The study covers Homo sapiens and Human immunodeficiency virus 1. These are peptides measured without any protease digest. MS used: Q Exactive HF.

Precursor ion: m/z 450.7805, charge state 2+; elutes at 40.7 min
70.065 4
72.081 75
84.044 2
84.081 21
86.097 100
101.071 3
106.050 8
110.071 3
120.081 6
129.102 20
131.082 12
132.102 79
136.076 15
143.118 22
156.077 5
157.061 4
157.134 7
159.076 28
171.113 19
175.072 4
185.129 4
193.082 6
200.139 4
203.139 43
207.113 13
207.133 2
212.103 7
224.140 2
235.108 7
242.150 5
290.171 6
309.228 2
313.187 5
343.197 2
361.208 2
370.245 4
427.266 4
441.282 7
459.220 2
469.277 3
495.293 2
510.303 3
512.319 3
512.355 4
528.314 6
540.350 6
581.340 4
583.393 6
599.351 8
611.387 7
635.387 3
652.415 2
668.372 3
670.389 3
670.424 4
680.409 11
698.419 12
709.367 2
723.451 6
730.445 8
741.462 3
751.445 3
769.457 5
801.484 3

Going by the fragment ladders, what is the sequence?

The precursor at m/z 450.7805 with charge 2+ has a neutral mass of 899.546 Da.

y series, reading in from the C-terminus, initial value water plus a proton (19.018):
y1 132.102: +113.084 = L/I
y2 203.139: +71.037 = A
y3 290.171: +87.032 = S
y4 361.208: +71.037 = A
y? 730.445: +369.237 = a gap, not read here
y? 801.484: +71.039 = A
From the last y ion to the whole peptide (MH+): 99.07 = V

The b ladder begins at 1.007 (a proton) and is read from the N-terminus:
b2 171.113: +170.106 = possibly A + V, or G + L/I (order not shown)
b4 427.266: +256.153 = possibly K + Q (order not shown)
b5 540.350: +113.084 = L/I
b6 611.387: +71.037 = A
b7 698.419: +87.032 = S
b8 769.457: +71.038 = A
Final b -> MH+ less water: 113.09 = L/I

The steps fix VA[256.153 Da]LASAL, where a mass stands for residues that they leave open. Leu and Ile weigh the same, so both are written L.

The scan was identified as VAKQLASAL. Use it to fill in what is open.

KQ weighs 256.154, for the gap of 256.153.
Its calculated mass is 899.544 Da, and the precursor gives 899.546.

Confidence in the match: 99%
Ion assignments: 86.10 is imm. L/I; 132.10 is y1; 72.08 is imm. V; 203.14 is y2; 159.08 is internal-AS; 143.12 is a2; 84.08 is imm. K-NH3; 171.11 is b2; 131.08 is internal-AS-CO; 698.42 is b7; 680.41 is b7-H2O; 730.45 is y7; 611.39 is b6; 441.28 is internal-AKQL; 583.39 is a6; 540.35 is b5; 290.17 is y3; 769.46 is b8; 242.15 is internal-QL; 313.19 is internal-QLA; 670.42 is a7; 427.27 is b4; 185.13 is y2-H2O; 512.36 is a5; 370.25 is internal-KQL; 200.14 is internal-AK; 751.45 is b8-H2O; 741.46 is a8; 801.48 is y8; 101.07 is imm. Q; 361.21 is y4; 343.20 is y4-H2O; 84.04 is imm. Q-NH3